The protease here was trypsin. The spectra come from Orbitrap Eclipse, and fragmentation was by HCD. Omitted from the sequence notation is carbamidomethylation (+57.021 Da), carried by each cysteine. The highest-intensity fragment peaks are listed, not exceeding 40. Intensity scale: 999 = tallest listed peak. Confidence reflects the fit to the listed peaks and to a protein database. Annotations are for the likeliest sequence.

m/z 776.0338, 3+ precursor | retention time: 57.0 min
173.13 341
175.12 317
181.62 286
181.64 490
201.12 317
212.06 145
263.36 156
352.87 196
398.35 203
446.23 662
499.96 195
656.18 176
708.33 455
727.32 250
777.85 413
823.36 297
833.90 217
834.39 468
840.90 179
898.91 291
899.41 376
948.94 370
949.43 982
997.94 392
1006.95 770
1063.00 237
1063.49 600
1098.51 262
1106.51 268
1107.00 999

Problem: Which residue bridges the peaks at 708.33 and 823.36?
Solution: That is a gap of 115.03, so it matches asparagine (N) with deamidation (residue mass 115.03).

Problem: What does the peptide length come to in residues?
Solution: 20 residues long.

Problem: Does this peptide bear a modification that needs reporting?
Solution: Yes: deamidation on N14.

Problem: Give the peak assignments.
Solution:
175.12	y1 +R
446.23	y4 +GVD
708.33	y6 +FD
823.36	y7 +N[+0.9840]
727.32	y12(2+)
777.85	y13(2+) +T
834.39	y14(2+) +L
898.91	y15(2+) +E
949.43	y16(2+) +T
1006.95	y17(2+) +D
1063.49	y18(2+) +L
1107.00	y19(2+) +S
201.12	b2 +IS
997.94	y17-H2O(2+)
173.13	a2
899.41	y15(2+) M+1

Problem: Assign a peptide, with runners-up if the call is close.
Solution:
1. ISLDTELTMVREDN[+0.9840]FDGVDR, almost certain, 99%

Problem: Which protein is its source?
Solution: Vacuolar transporter chaperone complex subunit 4 (VTC4, P47075), residues 374 to 393.